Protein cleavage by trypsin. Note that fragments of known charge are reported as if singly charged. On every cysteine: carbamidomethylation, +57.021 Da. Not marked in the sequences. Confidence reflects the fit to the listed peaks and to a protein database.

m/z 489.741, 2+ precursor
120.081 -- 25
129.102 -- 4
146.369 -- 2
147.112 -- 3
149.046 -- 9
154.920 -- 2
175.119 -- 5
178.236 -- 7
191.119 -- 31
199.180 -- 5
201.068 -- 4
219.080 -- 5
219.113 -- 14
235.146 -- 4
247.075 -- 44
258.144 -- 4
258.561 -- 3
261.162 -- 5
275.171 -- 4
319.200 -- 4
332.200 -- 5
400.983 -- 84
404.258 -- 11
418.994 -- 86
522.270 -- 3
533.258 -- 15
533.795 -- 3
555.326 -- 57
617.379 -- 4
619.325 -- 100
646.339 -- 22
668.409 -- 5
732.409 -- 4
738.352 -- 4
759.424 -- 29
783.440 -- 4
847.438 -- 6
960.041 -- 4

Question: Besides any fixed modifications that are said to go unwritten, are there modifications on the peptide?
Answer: Yes: oxidation on M5.

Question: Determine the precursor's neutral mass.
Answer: 977.467 Da, calculated as (m/z − 1.00728) × 2.

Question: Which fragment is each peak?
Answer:
619.325: y5+
555.326: y5-CH4SO+
247.075: b2+
847.438: y7+
219.080: a2+
175.119: y1+
668.409: y6-CH4SO+
732.409: y6+
783.440: y7-CH4SO+
522.270: y4+

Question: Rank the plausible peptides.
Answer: MDIPM[Oxidation]SLR (high, 99%)

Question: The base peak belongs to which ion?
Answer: It is y5+ at m/z 619.325: the last 5 residues (PMSLR), charge 1+.